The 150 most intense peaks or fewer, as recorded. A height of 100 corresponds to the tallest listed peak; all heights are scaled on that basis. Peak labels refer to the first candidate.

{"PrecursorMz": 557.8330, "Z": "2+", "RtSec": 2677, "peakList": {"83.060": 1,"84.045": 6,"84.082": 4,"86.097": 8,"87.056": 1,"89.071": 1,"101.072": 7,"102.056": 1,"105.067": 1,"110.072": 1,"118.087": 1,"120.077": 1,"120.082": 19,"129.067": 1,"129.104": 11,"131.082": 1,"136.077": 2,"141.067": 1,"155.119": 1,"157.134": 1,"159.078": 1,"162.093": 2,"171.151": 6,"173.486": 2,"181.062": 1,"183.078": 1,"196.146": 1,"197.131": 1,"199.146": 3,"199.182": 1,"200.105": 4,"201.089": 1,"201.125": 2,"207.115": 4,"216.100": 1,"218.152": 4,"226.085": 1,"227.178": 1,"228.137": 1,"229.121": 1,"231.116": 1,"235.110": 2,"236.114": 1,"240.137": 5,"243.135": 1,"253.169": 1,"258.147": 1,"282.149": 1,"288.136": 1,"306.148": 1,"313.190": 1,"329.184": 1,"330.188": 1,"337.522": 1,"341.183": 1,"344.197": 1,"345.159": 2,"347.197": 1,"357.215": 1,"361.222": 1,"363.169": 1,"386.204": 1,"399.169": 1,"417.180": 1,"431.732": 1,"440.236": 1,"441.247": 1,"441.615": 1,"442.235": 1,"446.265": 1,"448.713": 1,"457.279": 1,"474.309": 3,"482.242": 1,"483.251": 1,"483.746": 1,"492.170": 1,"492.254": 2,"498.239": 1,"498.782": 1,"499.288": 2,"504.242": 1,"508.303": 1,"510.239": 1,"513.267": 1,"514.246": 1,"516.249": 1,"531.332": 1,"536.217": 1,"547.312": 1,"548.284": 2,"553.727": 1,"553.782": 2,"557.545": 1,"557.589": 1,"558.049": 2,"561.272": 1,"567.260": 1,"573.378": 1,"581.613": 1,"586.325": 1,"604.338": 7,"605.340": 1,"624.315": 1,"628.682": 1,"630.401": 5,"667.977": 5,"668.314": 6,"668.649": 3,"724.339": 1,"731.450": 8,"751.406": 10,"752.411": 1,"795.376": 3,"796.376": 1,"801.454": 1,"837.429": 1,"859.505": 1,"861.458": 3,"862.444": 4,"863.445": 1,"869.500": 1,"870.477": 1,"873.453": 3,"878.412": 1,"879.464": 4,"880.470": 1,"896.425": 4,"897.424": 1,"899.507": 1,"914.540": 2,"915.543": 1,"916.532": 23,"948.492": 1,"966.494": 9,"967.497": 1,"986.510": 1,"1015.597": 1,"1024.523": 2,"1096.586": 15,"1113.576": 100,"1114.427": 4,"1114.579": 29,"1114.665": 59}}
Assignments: 1114.665 = prec; 916.532 = y9; 86.097 = imm L/I; 731.450 = y7; 101.072 = imm Q; 171.151 = a2; 84.045 = imm Q-17; 630.401 = y6; 474.309 = y4; 199.146 = b2; 1015.597 = y10; 859.505 = y8; 361.222 = y3; 573.378 = y5; 118.087 = y1; 899.507 = y9-17; 508.303 = y10^2+; 344.197 = y3-17; 457.279 = y4-17
Call: VVGQTGVIRSV
Match confidence: 0.90
Close rivals: nothing close
Modifications: none | Precursor error: +0.8 ppm | From protein: Transcription elongation factor SPT5 (SUPT5H, O00267) | Protein's organism: Homo sapiens | Neutral mass: 1113.651 Da
Probably co-isolated: FSQFGTVEKA/2 at m/z 557.28, with 218.152 = y2; 235.110 = b2; 347.197 = y3; 363.169 = b3; 446.265 = y4; 510.239 = b4; 547.312 = y5; 567.260 = b5; 604.338 = y6; 668.314 = b6; 751.406 = y7; 879.464 = y8; 896.425 = b8; 966.494 = y9; 1024.523 = b9

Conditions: organism=Homo sapiens. The sample: run type: fraction series; strain: SK-N-MC expressing HLA-A*02:01; material: cells; health: Ewing sarcoma; treatment: untreated; extract: HLA class I peptides (bb7.2 immunoprecipitation); fraction: 5. Take into account that no protease digestion was applied to these peptides. Spectrometer: Orbitrap Fusion.